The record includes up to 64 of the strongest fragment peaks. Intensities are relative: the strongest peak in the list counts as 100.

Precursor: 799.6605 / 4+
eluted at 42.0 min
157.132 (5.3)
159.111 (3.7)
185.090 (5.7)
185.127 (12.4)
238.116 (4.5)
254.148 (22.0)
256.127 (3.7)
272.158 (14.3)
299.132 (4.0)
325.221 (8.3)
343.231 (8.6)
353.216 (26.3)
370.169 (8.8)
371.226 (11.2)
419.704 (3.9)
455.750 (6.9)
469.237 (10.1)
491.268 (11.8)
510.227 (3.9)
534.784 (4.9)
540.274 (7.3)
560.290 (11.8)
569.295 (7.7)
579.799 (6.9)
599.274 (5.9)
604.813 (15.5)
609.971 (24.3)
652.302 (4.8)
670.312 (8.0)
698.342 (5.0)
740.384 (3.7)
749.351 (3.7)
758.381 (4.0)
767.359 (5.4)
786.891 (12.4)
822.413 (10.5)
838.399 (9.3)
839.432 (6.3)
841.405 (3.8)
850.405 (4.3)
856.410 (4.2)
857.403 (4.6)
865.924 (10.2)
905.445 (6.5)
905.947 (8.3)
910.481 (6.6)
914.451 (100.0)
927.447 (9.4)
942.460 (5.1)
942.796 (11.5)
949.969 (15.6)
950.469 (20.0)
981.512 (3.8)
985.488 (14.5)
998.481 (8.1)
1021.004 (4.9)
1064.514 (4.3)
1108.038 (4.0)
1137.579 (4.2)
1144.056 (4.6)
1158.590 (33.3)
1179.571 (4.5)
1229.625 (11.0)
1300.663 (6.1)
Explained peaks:
ion	m/z
y10	1158.590
y10++	579.799
y11	1229.625
y12	1300.663
y15++	758.381
y16++	786.891
y17++	822.413
y18++	865.924
y19++	914.451
y19+++	609.971
y20++	949.969
y21++	985.488
y22++	1021.004
y23++	1064.514
y24++	1108.038
y32+++	942.460
b2	185.127
b3	272.158
b4	371.226
b9	740.384
y18-NH3++	857.403
y19-H2O++	905.445
b3-H2O	254.148
b4-H2O	353.216
b14-H2O	1137.579
a2	157.132
a4	343.231
int. PS	185.090
int. APS-H2O	238.116
int. APS	256.127
int. PSGG	299.132
int. PSGGA	370.169
int. PSGGAV	469.237
y19-H2O++ 13C	905.947
y32+++ 13C	942.796
y20++ 13C	950.469
Candidate: LASVPSGGAVAASSAAAPSAGGSAAAPAAEEKKEEK
Match confidence: 99%
Competing matches: none close
Modified residues: none
Molecular formula: C134H223N39O51
Calculated mass: 3194.6055 Da
Mass error: +2.3 ppm
Cleavages seen: 17 of 35
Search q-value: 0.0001
From protein: Large ribosomal subunit protein P2 (ROHU_009309, A0A498N7B5)
Protein positions: 85-120
Neutral mass: 3194.613 Da

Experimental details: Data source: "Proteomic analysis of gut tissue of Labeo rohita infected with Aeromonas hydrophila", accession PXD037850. The sample derives from Labeo rohita. Protease used: trypsin. MS instrument: Orbitrap Fusion | fragmentation: HCD.